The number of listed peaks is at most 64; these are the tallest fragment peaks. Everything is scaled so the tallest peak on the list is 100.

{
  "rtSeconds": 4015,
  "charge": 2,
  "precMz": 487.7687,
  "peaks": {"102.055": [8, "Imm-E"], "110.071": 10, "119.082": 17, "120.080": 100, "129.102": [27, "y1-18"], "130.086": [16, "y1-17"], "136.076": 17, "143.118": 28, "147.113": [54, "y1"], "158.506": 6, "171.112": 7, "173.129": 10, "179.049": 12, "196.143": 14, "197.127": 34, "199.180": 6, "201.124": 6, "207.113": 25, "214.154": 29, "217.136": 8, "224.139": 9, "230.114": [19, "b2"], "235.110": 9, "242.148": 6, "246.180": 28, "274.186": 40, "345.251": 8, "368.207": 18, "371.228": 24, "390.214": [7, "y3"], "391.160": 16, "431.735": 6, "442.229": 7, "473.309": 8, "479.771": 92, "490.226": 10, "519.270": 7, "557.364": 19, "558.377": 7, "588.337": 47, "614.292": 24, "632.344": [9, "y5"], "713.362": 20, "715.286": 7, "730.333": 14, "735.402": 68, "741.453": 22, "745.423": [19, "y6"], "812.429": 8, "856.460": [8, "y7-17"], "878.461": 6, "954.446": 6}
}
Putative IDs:
  TQILEGWK - 0.90
Modified residues: none
Calculated mass: 973.5233 Da
Precursor error: -0.4 ppm
Explained intensity: 16%
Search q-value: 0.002
Observed mass: 973.523 Da
Order taken from the database: T1-Q2, L4-E5, G6-W7

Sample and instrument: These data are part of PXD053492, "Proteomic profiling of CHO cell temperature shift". Organism(s): Cricetulus griseus. Recorded for this sample: strain: CHO-K1 (monoclonal antibody producing); material: cells; medium: SFM-II; treatment: 37 °C (no shift). Proteins were subjected to digestion with trypsin. Acquisition: HCD on Orbitrap Eclipse.